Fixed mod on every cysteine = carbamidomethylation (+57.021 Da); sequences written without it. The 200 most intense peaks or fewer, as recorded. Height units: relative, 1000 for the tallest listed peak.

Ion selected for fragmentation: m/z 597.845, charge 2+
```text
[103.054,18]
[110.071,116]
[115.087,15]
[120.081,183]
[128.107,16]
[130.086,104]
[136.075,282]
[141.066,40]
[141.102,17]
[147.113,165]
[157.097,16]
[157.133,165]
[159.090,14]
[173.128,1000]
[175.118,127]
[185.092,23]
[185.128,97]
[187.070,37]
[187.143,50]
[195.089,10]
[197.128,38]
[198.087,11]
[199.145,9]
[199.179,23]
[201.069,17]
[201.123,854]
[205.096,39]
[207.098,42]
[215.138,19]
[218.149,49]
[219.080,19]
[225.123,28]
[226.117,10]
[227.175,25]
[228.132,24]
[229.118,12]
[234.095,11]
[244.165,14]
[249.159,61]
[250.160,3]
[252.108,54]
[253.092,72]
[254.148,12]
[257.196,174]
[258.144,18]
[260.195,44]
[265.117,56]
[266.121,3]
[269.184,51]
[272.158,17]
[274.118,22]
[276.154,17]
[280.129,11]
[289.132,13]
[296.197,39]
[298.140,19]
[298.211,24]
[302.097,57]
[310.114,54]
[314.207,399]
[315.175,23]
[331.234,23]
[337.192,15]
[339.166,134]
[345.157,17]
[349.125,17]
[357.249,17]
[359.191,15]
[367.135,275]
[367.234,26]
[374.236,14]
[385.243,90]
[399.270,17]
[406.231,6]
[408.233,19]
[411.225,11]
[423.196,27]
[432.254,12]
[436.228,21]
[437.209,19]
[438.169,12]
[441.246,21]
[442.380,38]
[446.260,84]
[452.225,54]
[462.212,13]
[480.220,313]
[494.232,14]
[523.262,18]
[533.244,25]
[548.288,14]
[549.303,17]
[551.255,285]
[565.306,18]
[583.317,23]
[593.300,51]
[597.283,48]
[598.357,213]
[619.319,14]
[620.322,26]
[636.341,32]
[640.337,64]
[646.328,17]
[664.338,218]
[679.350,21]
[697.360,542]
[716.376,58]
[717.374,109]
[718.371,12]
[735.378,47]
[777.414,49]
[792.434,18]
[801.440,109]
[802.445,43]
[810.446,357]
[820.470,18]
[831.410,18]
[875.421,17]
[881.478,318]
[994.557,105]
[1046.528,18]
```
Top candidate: SLLAIGGHDLAK
Certainty: high, 99%
Modified residues: none
Chemical formula: C53H91N15O16
Intensity explained: 57%
Protein match: B3/B4 tRNA-binding domain-containing protein (HMPREF9195_00826, A0AA87NMK3)
Residues: 111-122
Observed mass: 1193.675 Da
Peak identities:
173.128  a2
201.123  b2
697.360  y7
314.207  b3
810.446  y8
881.478  y9
367.135  GGHD internal
147.113  y1
157.133  LA-CO internal
110.071  H immonium
994.557  y10
130.086  y1-NH3
185.128  LA internal
385.243  b4
446.260  y4
253.092  HD internal
640.337  y6
252.108  GGH internal
310.114  GHD internal
218.149  y2
296.197  b3-H2O
423.196  GHDL internal
367.234  b4-H2O
227.175  LL internal
228.132  IGG internal
298.211  LLA internal
199.179  LL-CO internal
583.317  y5
331.234  y3
441.246  y9^2
679.350  y7-H2O
565.306  y5-H2O
792.434  y8-H2O
357.249  a4
229.118  DL internal

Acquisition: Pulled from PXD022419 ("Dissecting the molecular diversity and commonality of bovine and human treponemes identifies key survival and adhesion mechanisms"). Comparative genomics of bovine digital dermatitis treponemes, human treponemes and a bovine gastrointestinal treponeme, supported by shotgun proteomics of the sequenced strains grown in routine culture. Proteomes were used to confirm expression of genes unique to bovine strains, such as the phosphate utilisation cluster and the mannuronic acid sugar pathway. Sample details: material: cell pellet. Proteins were digested with trypsin. The measurements were made on Q Exactive.